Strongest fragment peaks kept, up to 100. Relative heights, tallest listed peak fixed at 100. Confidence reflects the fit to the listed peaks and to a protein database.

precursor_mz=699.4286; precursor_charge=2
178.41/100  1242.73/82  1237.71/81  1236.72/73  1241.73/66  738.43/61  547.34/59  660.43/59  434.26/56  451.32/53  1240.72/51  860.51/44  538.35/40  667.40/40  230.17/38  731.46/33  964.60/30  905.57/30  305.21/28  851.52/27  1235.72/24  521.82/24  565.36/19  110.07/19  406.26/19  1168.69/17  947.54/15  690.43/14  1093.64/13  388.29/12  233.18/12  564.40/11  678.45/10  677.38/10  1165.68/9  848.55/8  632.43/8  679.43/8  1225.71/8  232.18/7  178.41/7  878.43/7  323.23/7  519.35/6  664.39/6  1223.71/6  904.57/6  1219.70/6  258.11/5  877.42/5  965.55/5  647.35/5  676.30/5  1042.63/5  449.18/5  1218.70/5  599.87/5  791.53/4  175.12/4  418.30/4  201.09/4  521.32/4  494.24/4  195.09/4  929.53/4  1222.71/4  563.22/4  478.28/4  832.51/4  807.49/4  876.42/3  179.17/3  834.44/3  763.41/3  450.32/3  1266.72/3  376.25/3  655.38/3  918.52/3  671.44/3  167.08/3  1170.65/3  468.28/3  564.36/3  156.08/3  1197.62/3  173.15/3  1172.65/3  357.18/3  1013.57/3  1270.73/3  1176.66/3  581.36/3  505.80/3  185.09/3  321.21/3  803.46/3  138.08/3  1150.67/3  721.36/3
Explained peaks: y4 at 738.43, b2 at 547.34, b3 at 660.43, b1 at 434.26, y1 at 451.32, b5 at 860.51, y2 at 538.35, y3 at 667.40, b4 at 731.46, y6 at 964.60, tag ion at 305.21, y5 at 851.52, a1 at 406.26, b6 at 947.54, prec-H2O++ at 690.43, a3 at 632.43, a2 at 519.35, b6-H2O at 929.53, a5 at 832.51
Sequence: (+304.21)-ELIAESK(+304.21)
Confidence: 99%
Lower-ranked matches: none found
PTMs: a TMTpro tag on the N-terminus and a TMTpro tag on K7
Elemental formula: C50[13C]14H110N10[15N]4O19
Calculated mass: 1396.8423 Da
Intensity explained: 39%
Cleavages seen: 6 of 6
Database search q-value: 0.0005
Species: Homo sapiens
Residues whose order the peaks leave open: none

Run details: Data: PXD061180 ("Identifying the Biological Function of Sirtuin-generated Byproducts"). Species: Homo sapiens. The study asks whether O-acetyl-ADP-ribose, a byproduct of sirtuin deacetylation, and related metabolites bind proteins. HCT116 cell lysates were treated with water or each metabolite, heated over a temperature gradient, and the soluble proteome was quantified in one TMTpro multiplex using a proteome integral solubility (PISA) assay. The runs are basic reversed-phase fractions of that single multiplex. The sample: strain: HCT116; material: cell lysate; extract: soluble fraction after 48-58 °C heat gradient; multiplexed treatments: water control, O-acetyl-ADP-ribose, ADP-ribose, nicotinamide, NAD, AMP (1 mM each). Enzyme used for proteolysis: trypsin. Instrument: Orbitrap Fusion Lumos (fragmentation by HCD).